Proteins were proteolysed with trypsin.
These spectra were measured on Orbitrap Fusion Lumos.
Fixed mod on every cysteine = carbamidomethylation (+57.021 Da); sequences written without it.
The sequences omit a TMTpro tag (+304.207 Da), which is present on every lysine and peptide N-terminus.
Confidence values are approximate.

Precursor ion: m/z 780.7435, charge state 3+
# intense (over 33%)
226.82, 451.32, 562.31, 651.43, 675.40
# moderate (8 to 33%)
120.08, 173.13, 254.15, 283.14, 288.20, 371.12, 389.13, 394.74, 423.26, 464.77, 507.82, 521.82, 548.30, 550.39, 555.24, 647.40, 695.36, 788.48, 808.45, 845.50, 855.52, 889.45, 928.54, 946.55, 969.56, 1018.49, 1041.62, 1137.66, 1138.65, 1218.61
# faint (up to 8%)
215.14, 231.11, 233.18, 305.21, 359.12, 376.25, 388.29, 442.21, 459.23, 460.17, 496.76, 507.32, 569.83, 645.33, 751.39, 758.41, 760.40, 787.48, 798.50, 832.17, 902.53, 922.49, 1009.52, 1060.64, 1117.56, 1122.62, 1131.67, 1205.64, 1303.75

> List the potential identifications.
QDFLNSLTVEMLNQDLR 0.99

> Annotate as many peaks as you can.
120.08 = F immonium | 288.20 = y2 | 305.21 = intact tag | 548.30 = b2 | 645.33 = y5 | 695.36 = b3 | 758.41 = y6 | 808.45 = b4 | 889.45 = y7 | 922.49 = b5 | 1009.52 = b6 | 1018.49 = y8 | 1117.56 = y9 | 1122.62 = b7 | 1205.64 = b8-H2O | 1218.61 = y10
Likely co-fragmented peptide: AEGILGTIAGDDTIFTTPANGFTVK (4+), giving 451.32 = y1 | 550.39 = y2 | 562.31 = b3 | 651.43 = y3 | 675.40 = b4 | 788.48 = b5 | 798.50 = y4 | 845.50 = b6 | 855.52 = y5 | 946.55 = b7 | 969.56 = y6 | 1137.66 = y8